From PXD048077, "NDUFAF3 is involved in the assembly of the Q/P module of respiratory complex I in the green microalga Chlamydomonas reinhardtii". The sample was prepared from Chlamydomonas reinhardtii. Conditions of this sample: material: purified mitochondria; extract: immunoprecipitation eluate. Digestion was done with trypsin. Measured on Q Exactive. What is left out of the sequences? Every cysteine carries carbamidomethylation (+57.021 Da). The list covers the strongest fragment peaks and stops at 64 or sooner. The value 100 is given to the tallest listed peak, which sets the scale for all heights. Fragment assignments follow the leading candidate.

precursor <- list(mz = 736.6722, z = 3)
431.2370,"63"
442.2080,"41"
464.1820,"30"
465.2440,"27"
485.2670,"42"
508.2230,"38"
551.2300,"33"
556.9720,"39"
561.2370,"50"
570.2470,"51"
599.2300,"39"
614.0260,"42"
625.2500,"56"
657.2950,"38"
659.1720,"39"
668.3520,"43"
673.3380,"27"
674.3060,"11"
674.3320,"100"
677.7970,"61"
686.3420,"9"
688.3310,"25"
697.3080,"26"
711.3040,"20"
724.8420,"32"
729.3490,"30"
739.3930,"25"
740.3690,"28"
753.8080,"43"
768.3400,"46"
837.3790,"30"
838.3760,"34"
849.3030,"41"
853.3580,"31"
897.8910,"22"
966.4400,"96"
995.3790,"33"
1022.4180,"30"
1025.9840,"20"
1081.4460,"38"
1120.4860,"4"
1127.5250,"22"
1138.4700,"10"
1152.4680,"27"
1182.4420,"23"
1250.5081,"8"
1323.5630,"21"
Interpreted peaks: y4 431.2370; y6 674.3320; y7 837.3790; y8 966.4400; y9 1081.4460; y10 1138.4700; y12 1323.5630; y17²⁺ 897.8910; b6 485.2670; b8 686.3420; b13 1127.5250; y6-NH3 657.2950; y10-H2O 1120.4860; y10-NH3²⁺ 561.2370; y11-NH3²⁺ 625.2500; y16-H2O²⁺ 853.3580; b9-NH3 740.3690
Rank 1: SALAAANSAQGQGDEYDQAANR - 0.90
Modified residues: none
Formula: C88H138N30O37
Calculated monoisotopic mass: 2206.9839 Da
Mass error: +4.9 ppm
Intensity explained: 40%
Cleavages seen: 10 of 21
Species: Chlamydomonas reinhardtii
Neutral mass: 2206.995 Da
Residues the ladder does not order: S1-A5, N7-S8, A9-Q10, G11-Q12, D17-Q18, A19-R22